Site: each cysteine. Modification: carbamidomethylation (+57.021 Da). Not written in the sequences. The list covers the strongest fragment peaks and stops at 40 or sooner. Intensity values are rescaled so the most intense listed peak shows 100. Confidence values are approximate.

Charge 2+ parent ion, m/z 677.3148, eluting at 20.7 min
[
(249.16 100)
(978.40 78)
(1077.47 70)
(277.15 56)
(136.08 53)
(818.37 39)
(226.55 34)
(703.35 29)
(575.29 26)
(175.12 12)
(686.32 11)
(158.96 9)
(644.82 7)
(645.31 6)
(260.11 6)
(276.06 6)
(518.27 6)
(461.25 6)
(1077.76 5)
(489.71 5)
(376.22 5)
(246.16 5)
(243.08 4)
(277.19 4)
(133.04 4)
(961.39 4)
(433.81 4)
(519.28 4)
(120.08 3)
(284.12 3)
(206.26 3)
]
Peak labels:
249.16: a2
978.40: y9
1077.47: y10
277.15: b2
136.08: Y immonium
818.37: y8
703.35: y7
575.29: y6
175.12: y1
686.32: y7-NH3
260.11: internal-VC
276.06: internal-CD
518.27: y5
461.25: y4
489.71: y9(2+)
376.22: b3
246.16: y2
133.04: C(cam) immonium
961.39: y9-NH3
Top candidate: YIVCDQGGSQAR
Est. probability: 99%
Modified residues: only the fixed ones; Molecular formula: C55H88N18O20S; Theoretical neutral mass: 1352.6143 Da; Precursor mass error: +0.6 ppm; Explained intensity: 86%; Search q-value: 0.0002; Order taken from the database: Y1-I2, S9-Q10

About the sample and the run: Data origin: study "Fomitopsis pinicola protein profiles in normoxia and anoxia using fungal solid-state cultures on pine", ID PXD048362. Sample organism: Fomitopsis pinicola. Protease: trypsin. The experiment used Orbitrap Exploris 480 as its mass spectrometer.